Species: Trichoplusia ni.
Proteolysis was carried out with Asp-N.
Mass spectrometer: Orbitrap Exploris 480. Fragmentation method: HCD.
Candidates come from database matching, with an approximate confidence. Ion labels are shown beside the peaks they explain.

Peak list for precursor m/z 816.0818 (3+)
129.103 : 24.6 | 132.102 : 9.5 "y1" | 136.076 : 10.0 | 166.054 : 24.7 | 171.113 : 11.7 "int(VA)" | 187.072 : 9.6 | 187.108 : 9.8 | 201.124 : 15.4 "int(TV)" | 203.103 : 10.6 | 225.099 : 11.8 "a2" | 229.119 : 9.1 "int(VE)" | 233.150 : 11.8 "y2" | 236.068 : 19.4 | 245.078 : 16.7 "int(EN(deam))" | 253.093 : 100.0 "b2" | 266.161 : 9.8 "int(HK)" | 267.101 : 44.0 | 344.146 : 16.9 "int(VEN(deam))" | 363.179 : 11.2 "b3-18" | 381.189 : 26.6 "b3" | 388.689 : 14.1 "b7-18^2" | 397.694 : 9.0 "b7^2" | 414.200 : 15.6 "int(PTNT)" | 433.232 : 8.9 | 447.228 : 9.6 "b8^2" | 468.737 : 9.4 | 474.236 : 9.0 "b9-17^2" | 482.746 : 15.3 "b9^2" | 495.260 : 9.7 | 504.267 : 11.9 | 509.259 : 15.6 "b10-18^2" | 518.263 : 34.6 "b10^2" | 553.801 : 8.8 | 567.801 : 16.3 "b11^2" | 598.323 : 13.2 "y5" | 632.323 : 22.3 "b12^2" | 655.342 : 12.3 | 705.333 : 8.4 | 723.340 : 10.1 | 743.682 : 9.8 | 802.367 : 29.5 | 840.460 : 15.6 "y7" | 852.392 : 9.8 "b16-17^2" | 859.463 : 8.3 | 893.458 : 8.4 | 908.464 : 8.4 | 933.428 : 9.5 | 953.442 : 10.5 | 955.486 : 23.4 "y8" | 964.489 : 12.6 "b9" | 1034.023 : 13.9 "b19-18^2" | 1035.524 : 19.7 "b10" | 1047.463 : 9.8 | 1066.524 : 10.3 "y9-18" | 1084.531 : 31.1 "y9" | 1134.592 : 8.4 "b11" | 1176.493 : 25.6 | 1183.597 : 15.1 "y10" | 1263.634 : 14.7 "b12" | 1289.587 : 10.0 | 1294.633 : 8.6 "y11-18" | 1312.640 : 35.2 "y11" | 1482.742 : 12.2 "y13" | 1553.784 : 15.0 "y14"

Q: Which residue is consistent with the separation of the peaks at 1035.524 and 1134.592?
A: gap=99.068; residue=valine (V); residue mass=99.068

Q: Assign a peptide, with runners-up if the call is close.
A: DHKPTNTVAAVEVEN(deam)NKHVETL, fairly high